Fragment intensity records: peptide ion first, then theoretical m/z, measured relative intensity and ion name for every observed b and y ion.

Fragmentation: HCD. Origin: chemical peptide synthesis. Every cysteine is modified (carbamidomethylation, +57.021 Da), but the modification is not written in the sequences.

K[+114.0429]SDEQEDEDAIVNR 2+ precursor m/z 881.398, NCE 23
- 175.119: 190 [y1]
- 289.162: 500 [y2]
- 330.177: 250 [b2]
- 388.230: 999 [y3]
- 445.204: 320 [b3]
- 501.314: 370 [y4]
- 572.352: 410 [y5]
- 574.247: 380 [b4]
- 687.378: 330 [y6]
- 702.305: 360 [b5]
- 816.421: 240 [y7]
- 831.348: 290 [b6]
- 931.448: 450 [y8]
- 946.375: 240 [b7]
- 1060.491: 500 [y9]
- 1075.417: 250 [b8]
- 1188.549: 390 [y10]
- 1190.444: 280 [b9]
- 1261.481: 220 [b10]
- 1317.592: 240 [y11]
- 1374.566: 709 [b11]
- 1432.619: 460 [y12]
- 1473.634: 330 [b12]
- 1519.651: 170 [y13]

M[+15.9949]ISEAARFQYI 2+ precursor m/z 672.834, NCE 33
- 132.102: 30 [y1]
- 261.127: 200 [b2]
- 295.165: 110 [y2]
- 348.159: 90 [b3]
- 461.726: 20 [b8++]
- 477.201: 10 [b4]
- 525.755: 20 [b9++]
- 548.238: 10 [b5]
- 726.393: 70 [y5]
- 775.377: 30 [b7]
- 797.430: 140 [y6]
- 868.468: 210 [y7]
- 922.445: 40 [b8]
- 997.510: 210 [y8]
- 1050.504: 130 [b9]
- 1084.542: 999 [y9]
- 1197.626: 70 [y10]
- 1213.567: 10 [b10]

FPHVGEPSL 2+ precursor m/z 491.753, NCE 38
- 110.071: 609 [Imm-H]
- 132.102: 969 [y1]
- 219.134: 390 [y2]
- 245.128: 150 [b2]
- 269.642: 50 [b5++]
- 316.187: 529 [y3]
- 382.187: 809 [b3]
- 382.690: 120 [b7++]
- 481.256: 310 [b4]
- 538.277: 210 [b5]
- 667.320: 999 [b6]
- 764.373: 20 [b7]
- 835.431: 10 [y8]
- 851.405: 60 [b8]

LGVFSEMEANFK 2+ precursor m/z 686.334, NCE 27
- 147.113: 50 [y1]
- 171.113: 160 [b2]
- 270.181: 470 [b3]
- 294.181: 70 [y2]
- 408.224: 110 [y3]
- 417.250: 60 [b4]
- 479.261: 150 [y4]
- 504.282: 20 [b5]
- 551.747: 120 [y9++]
- 601.282: 40 [y10++]
- 608.304: 160 [y5]
- 633.324: 20 [b6]
- 739.344: 310 [y6]
- 764.365: 10 [b7]
- 868.387: 320 [y7]
- 893.407: 20 [b8]
- 955.419: 999 [y8]
- 964.444: 10 [b9]
- 1078.487: 10 [b10]
- 1102.487: 959 [y9]
- 1201.556: 70 [y10]
- 1258.577: 190 [y11]

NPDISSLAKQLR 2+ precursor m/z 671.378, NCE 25
- 212.103: 500 [b2]
- 440.214: 500 [b4]
- 508.317: 250 [y9++]
- 565.830: 500 [y10++]
- 614.356: 999 [y11++]
- 615.394: 250 [y5]
- 815.510: 250 [y7]
- 902.542: 999 [y8]
- 1054.553: 500 [b10]

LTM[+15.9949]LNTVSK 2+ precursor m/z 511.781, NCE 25
- 147.113: 70 [y1]
- 215.139: 509 [b2]
- 234.145: 220 [y2]
- 333.213: 50 [y3]
- 362.174: 120 [b3]
- 404.715: 360 [y7++]
- 434.261: 80 [y4]
- 455.239: 999 [y8++]
- 475.258: 40 [b4]
- 548.304: 260 [y5]
- 589.301: 20 [b5]
- 661.388: 490 [y6]
- 690.349: 20 [b6]
- 789.417: 20 [b7]
- 808.423: 999 [y7]
- 909.471: 310 [y8]

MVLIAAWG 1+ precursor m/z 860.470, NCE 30
- 231.116: 679 [b2]
- 262.119: 200 [y2]
- 333.156: 40 [y3]
- 344.200: 999 [b3]
- 404.193: 20 [y4]
- 457.284: 200 [b4]
- 517.277: 10 [y5]
- 528.321: 250 [b5]
- 599.359: 160 [b6]
- 785.438: 50 [b7]

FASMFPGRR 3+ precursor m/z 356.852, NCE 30
- 175.119: 440 [y1]
- 219.113: 130 [b2]
- 243.151: 400 [y4++]
- 306.145: 20 [b3]
- 316.685: 260 [y5++]
- 382.205: 180 [y6++]
- 388.242: 40 [y3]
- 425.721: 999 [y7++]
- 461.240: 969 [y8++]
- 485.294: 420 [y4]
- 632.363: 110 [y5]
- 763.403: 20 [y6]

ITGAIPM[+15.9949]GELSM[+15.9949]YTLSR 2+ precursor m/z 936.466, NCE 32
- 175.119: 44 [y1]
- 215.139: 144 [b2]
- 262.151: 55 [y2]
- 272.160: 233 [b3]
- 343.198: 999 [b4]
- 375.235: 44 [y3]
- 456.282: 89 [b5]
- 476.283: 67 [y4]
- 639.346: 67 [y5]
- 660.302: 22 [y11++]
- 708.828: 733 [y12++]
- 765.371: 22 [y13++]
- 786.381: 33 [y6]
- 873.413: 155 [y7]
- 986.498: 100 [y8]
- 1115.540: 33 [y9]
- 1172.562: 233 [y10]
- 1319.597: 44 [y11]
- 1416.650: 533 [y12]
- 1529.734: 22 [y13]

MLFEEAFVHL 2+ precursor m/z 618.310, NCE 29
- 132.102: 20 [y1]
- 245.132: 440 [b2]
- 269.161: 340 [y2]
- 368.229: 80 [y3]
- 392.200: 80 [b3]
- 496.248: 100 [y8++]
- 515.298: 90 [y4]
- 521.243: 20 [b4]
- 552.790: 30 [y9++]
- 586.335: 150 [y5]
- 650.285: 10 [b5]
- 715.377: 290 [y6]
- 721.323: 20 [b6]
- 844.420: 410 [y7]
- 991.488: 999 [y8]
- 1104.572: 150 [y9]

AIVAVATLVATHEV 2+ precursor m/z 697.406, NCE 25
- 118.086: 60 [y1]
- 185.128: 420 [b2]
- 247.129: 70 [y2]
- 284.197: 549 [b3]
- 355.234: 779 [b4]
- 384.188: 230 [y3]
- 454.302: 450 [b5]
- 485.235: 180 [y4]
- 525.340: 170 [b6]
- 556.273: 470 [y5]
- 605.346: 120 [y12++]
- 626.387: 120 [b7]
- 655.341: 559 [y6]
- 739.471: 110 [b8]
- 768.425: 240 [y7]
- 838.540: 100 [b9]
- 869.473: 480 [y8]
- 940.510: 999 [y9]
- 1039.578: 370 [y10]
- 1110.615: 480 [y11]

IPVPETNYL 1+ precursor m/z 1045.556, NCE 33
- 211.144: 400 [b2]
- 295.165: 200 [y2]
- 310.213: 150 [b3]
- 407.265: 60 [b4]
- 409.208: 60 [y3]
- 510.256: 110 [y4]
- 536.308: 90 [b5]
- 637.356: 40 [b6]
- 639.298: 10 [y5]
- 736.351: 999 [y6]
- 751.398: 60 [b7]
- 835.420: 50 [y7]
- 914.462: 50 [b8]
- 932.472: 160 [y8]

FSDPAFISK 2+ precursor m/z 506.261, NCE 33
- 147.113: 50 [y1]
- 234.145: 200 [y2]
- 235.108: 230 [b2]
- 331.697: 170 [y6++]
- 347.229: 160 [y3]
- 350.135: 100 [b3]
- 494.297: 120 [y4]
- 518.225: 110 [b5]
- 565.334: 100 [y5]
- 662.387: 999 [y6]
- 777.414: 360 [y7]
- 864.446: 350 [y8]

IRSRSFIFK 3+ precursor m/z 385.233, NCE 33
- 147.113: 330 [y1]
- 257.166: 150 [b4++]
- 270.192: 30 [b2]
- 294.181: 140 [y2]
- 300.682: 410 [b5++]
- 374.217: 999 [b6++]
- 407.265: 20 [y3]
- 430.759: 559 [b7++]
- 442.753: 20 [y7++]
- 504.293: 180 [b8++]
- 600.358: 20 [b5]
- 747.426: 100 [b6]
- 860.510: 60 [b7]